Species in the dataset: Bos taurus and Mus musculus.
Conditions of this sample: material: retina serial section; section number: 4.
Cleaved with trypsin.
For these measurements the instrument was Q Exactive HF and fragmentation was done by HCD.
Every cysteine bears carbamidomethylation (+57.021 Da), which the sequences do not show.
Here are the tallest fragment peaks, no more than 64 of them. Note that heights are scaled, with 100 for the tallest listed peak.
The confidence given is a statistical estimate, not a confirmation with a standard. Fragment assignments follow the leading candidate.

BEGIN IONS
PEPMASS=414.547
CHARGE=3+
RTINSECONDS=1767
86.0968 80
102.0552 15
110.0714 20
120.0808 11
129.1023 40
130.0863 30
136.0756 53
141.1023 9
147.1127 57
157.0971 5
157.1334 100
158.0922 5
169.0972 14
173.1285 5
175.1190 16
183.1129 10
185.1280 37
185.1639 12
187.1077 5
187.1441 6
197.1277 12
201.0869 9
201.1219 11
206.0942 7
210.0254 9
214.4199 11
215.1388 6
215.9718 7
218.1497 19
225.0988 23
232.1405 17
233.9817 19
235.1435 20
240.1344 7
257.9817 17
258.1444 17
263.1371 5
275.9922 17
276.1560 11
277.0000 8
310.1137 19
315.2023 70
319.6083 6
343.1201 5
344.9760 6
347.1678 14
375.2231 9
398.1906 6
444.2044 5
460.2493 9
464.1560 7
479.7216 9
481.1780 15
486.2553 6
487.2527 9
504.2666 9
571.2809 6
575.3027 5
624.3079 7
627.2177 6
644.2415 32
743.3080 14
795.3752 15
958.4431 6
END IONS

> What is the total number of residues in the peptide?
The peptide has 12 residues.

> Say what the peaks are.
- imm. L/I, 86.10
- imm. H, 110.07
- y1-H2O, 129.10
- y1-NH3, 130.09
- imm. Y, 136.08
- internal PA-CO, 141.10
- y1, 147.11
- a2, 157.13
- internal PA, 169.10
- b2, 185.13
- y2-NH3, 201.12
- y2, 218.15
- internal VY-CO, 235.14
- internal VY, 263.14
- internal HGD, 310.11
- y3, 315.20
- y8²⁺, 398.19
- y9²⁺, 479.72
- y5, 487.25
- y6, 624.31
- y8, 795.38
- y9, 958.44

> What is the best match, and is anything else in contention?
ALVYGNHGDPAK
Confidence in the match: 99%

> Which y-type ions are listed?
y1, y2, y3, y5, y6, y8 and y9.

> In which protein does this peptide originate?
Enoyl-[acyl-carrier-protein] reductase, mitochondrial (Mecr, Q9DCS3, Mus musculus), residues 45 to 56.

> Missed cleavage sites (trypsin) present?
It has none.